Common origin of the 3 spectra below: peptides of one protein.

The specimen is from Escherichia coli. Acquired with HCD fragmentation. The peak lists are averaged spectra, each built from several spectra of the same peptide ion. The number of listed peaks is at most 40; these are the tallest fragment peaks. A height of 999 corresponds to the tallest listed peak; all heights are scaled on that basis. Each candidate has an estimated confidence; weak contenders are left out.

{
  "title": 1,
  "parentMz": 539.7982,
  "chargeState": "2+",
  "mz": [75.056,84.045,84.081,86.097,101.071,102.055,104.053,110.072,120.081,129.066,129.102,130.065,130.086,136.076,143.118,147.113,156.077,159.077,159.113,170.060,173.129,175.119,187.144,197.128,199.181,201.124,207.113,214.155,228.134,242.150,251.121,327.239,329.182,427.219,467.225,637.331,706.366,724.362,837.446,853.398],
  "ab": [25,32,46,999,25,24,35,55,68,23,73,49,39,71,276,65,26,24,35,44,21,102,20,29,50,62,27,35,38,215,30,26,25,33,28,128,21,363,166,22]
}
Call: AGIISGLYER - 99%
Interpreted peaks: imm(E-H2O) at 84.05; imm(L/I) at 86.10; a2 at 101.07; imm(E) at 102.06; b2 at 129.07; imm(Y) at 136.08; internal-IS-CO at 173.13; y1 at 175.12; internal-IS at 201.12; a3 at 214.16; b3 at 242.15; y3 at 467.23; y5 at 637.33; y6 at 724.36; y7 at 837.45

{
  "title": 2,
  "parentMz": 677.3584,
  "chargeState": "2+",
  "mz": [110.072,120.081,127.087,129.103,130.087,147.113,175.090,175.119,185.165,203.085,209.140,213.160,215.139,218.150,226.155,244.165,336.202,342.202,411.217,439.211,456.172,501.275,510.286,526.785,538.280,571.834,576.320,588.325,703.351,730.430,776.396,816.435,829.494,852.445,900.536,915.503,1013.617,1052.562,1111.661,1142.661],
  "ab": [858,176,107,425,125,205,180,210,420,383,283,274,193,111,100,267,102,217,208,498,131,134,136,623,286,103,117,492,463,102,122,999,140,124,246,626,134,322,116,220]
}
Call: AMVHVLN[+0.9840]NIWR - 95%
Interpreted peaks: imm(H) at 110.07; a2 at 175.09; y1 at 175.12; internal-VL-CO at 185.17; b2 at 203.09; internal-VL at 213.16; internal-VHV at 336.20; a4 at 411.22; b4 at 439.21; a5 at 510.29; y8++ at 526.79; b5 at 538.28; y9++ at 576.32; y4 at 588.33; y5 at 703.35; y6 at 816.44; y7 at 915.50; y8 at 1052.56

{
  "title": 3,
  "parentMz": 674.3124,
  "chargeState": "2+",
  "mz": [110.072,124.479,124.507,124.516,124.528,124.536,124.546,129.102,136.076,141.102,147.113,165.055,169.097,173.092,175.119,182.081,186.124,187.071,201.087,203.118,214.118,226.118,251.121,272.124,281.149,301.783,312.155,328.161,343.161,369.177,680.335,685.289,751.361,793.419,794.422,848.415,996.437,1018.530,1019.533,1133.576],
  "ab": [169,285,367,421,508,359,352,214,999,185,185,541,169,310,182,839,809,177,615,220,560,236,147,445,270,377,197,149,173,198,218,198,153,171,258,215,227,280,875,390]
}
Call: AEAANGNGPVDAVY - 99%
Interpreted peaks: imm(Y) at 136.08; a2 at 173.09; y1 at 182.08; b2 at 201.09; b3 at 272.12; y2 at 281.15; internal-PVD at 312.16; b4 at 343.16; internal-GPVD at 369.18; b8 at 685.29; b11 at 996.44

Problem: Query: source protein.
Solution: 2-isopropylmalate synthase (leuA, P09151).

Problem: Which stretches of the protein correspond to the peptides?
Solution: AGIISGLYER (181-190), AEAANGNGPVDAVY (420-433), AMVHVLNNIWR (491-501).

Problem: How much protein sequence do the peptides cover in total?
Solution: The covered part amounts to 35 of 523 residues (7%).